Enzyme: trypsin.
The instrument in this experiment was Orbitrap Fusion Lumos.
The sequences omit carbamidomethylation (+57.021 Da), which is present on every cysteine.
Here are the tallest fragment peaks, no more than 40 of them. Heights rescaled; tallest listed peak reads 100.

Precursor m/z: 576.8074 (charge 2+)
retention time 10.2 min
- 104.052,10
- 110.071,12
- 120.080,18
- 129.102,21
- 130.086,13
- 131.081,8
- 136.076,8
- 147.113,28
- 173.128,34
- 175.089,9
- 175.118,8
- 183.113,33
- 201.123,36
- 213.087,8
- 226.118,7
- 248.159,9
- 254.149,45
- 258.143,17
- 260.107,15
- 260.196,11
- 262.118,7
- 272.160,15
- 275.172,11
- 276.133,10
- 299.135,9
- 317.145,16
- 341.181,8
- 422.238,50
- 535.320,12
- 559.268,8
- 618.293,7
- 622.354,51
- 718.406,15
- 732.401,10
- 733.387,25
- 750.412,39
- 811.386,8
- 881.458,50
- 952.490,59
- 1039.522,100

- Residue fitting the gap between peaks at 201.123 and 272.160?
  The residue matching the gap of 71.037 is alanine (A), residue mass 71.037.

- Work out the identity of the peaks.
  147.113 y1 +K, 275.172 y2 +Q, 422.238 y3 +F, 535.320 y4 +I, 622.354 y5 +S, 750.412 y6 +Q, 881.458 y7 +M, 952.490 y8 +A, 1039.522 y9 +S, 201.123 b2 +IS, 272.160 b3 +A, 618.293 b6 +MQS, 129.102 y1-H2O, 130.086 y1-NH3, 258.143 y2-NH3, 732.401 y6-H2O, 733.387 y6-NH3, 183.113 b2-H2O, 254.149 b3-H2O, 173.128 a2, 260.107 internal-MQ, 276.133 internal-FQ, 104.052 M immonium, 120.080 F immonium

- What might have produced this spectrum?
  ISAMQSIFQK (confidence 99%)

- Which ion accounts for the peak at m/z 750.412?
  Assignment for m/z 750.412: y6, i.e. the last 6 residues (QSIFQK), charge 1+.